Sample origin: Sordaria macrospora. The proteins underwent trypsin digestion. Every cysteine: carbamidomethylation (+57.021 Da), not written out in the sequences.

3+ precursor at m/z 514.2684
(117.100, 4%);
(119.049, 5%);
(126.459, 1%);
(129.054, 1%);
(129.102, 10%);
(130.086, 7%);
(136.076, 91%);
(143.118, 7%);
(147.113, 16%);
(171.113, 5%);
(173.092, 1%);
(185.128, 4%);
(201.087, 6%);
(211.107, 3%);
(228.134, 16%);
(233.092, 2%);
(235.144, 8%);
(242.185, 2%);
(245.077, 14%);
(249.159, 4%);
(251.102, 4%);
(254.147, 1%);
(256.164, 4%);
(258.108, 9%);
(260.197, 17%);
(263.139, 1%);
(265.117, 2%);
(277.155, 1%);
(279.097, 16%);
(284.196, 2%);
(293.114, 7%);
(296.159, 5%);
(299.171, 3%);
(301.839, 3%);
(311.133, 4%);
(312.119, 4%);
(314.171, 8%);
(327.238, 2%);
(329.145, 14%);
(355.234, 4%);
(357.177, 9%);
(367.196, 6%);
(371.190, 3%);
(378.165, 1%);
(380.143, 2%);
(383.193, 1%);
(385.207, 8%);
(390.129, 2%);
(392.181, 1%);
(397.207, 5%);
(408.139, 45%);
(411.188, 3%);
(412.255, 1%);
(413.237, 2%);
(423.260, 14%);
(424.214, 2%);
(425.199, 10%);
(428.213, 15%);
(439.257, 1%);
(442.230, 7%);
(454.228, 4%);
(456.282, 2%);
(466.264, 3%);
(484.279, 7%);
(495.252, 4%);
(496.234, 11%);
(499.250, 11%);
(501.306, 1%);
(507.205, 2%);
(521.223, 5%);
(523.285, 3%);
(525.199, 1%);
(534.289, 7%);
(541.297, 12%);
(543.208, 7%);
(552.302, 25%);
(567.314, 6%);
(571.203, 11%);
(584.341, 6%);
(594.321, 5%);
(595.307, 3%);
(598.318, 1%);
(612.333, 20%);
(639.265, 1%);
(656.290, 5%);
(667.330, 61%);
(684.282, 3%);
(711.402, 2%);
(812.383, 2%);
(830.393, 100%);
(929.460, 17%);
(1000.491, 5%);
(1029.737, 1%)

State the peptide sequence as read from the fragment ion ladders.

The 3+ precursor ion, m/z 514.2684, has neutral mass 1539.783 Da.

The y series goes from the C-terminus, and its starting value is water plus a proton (19.018):
y1 147.113: +128.095 = K
y2 260.197: +113.084 = L/I
y3 423.260: +163.063 = Y
y4 552.302: +129.042 = E
y5 667.330: +115.028 = D
y6 830.393: +163.063 = Y
y7 929.460: +99.067 = V
y8 1000.491: +71.031 = A
Step from the last y ion to MH+: 540.30 = residues not identified by this step

Take a proton (1.007) as the start and read the b series from the N-terminus:
b2 228.134: +227.127 = maybe A + R, or L/I + N, or Q + V; order not shown
b3 357.177: +129.043 = E
b4 428.213: +71.036 = A
b5 541.297: +113.084 = L/I
b6 612.333: +71.036 = A
b7 711.402: +99.069 = V

These steps get as far as [gap 227.127]EALAVYDEYLK, leaving the gaps open. L stands for leucine or isoleucine, which have the same mass.

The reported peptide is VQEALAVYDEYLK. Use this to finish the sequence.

227.127 Da is VQ, whose residues add up to 227.127.
Calculated mass 1539.782 Da; observed 1539.783 Da.

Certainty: almost certain
Peak assignments: 147.113 is y1, 260.197 is y2, 423.260 is y3, 552.302 is y4, 667.330 is y5, 830.393 is y6, 929.460 is y7, 1000.491 is y8, 228.134 is b2, 357.177 is b3, 428.213 is b4, 541.297 is b5, 612.333 is b6, 711.402 is b7, 129.102 is y1-H2O, 130.086 is y1-NH3, 242.185 is y2-H2O, 534.289 is y4-H2O, 812.383 is y6-H2O, 211.107 is b2-NH3, 411.188 is b4-NH3, 523.285 is b5-H2O, 594.321 is b6-H2O, 595.307 is b6-NH3, 584.341 is a6, 143.118 is int. AV-CO, 171.113 is int. AV, 173.092 is int. EA-CO, 185.128 is int. AL, 201.087 is int. EA, 235.144 is int. VY-CO, 245.077 is int. DE, 249.159 is int. YL-CO, 251.102 is int. YD-CO, 256.164 is int. ALA, 258.108 is int. QE, 263.139 is int. VY, 265.117 is int. EY-CO, 277.155 is int. YL, 279.097 is int. YD, 284.196 is int. LAV, 293.114 is int. EY, 296.159 is int. EAL-H2O, 311.133 is int. QEA-H2O, 314.171 is int. EAL, 329.145 is int. QEA, 355.234 is int. ALAV, 378.165 is int. VYD, 385.207 is int. EALA, 390.129 is int. YDE-H2O, 408.139 is int. YDE, 442.230 is int. QEAL, 507.205 is int. VYDE, 521.223 is int. DEYL, 571.203 is int. YDEY, 136.076 is imm Y